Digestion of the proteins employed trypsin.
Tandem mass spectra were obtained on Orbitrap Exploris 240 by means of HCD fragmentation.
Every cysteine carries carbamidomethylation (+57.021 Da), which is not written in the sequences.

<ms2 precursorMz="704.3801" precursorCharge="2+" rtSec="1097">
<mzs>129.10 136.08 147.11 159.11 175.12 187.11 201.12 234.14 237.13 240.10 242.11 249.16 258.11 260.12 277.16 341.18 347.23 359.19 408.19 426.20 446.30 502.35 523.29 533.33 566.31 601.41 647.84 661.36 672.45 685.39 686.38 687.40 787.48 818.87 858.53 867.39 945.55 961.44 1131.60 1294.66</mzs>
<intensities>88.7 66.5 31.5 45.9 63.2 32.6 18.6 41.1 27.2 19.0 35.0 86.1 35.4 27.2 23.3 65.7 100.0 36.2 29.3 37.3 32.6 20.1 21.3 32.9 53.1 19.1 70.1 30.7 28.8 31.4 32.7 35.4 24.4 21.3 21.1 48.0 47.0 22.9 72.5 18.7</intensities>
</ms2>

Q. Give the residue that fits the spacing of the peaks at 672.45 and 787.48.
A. The spacing comes out at 115.03. That corresponds to aspartate (D), residue mass 115.03.

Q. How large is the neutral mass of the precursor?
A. 1406.746 Da, i.e. (m/z − 1.00728) × 2.

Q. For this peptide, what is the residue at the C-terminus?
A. Arginine, i.e. R.

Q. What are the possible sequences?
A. IYGESADAVKKAR (prob. 99%)

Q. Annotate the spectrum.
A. 136.08: Imm-Y, 175.12: y1, 249.16: a2, 258.11: int(ADA), 277.16: b2, 502.35: y4, 566.31: y11^2, 601.41: y5, 647.84: y12^2, 672.45: y6, 787.48: y7, 858.53: y8, 945.55: y9, 1131.60: y11, 1294.66: y12

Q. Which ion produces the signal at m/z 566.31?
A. At m/z 566.31 the ion is y11^2, which denotes the last 11 residues (GESADAVKKAR), charge 2+.

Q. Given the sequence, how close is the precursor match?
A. Error -4.4 ppm vs. calculated m/z 704.3832.